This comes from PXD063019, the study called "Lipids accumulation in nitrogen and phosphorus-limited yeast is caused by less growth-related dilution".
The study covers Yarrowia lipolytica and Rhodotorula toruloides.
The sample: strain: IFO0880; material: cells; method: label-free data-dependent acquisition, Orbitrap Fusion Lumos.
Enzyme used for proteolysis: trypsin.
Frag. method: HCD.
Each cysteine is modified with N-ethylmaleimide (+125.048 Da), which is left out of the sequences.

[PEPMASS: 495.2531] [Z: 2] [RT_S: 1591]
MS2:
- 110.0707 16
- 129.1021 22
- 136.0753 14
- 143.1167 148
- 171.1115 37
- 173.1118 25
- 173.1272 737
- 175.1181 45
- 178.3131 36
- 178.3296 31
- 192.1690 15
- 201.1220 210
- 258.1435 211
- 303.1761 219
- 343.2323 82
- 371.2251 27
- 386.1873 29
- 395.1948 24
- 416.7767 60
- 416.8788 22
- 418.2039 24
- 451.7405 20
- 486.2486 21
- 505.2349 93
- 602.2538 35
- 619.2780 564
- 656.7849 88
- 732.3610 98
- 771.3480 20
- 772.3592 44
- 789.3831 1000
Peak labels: 175.1181 y1 +R, 303.1761 y2 +Q, 418.2039 y3 +D, 505.2349 y4 +S, 619.2780 y5 +N, 732.3610 y6 +I, 789.3831 y7 +G, 395.1948 y7++, 451.7405 y8++ +L, 201.1220 b2 +SL, 258.1435 b3 +G, 371.2251 b4 +I, 602.2538 y5-NH3, 772.3592 y7-NH3, 386.1873 y7-H2O++, 173.1272 a2, 343.2323 a4, 486.2486 parent-H2O++, 143.1167 int(LG-CO), 171.1115 int(LG)
Top hit: SLGINSDQR
Chance of being right: 0.99
Calculated monoisotopic mass: 988.4938 Da; Error: -2.1 ppm; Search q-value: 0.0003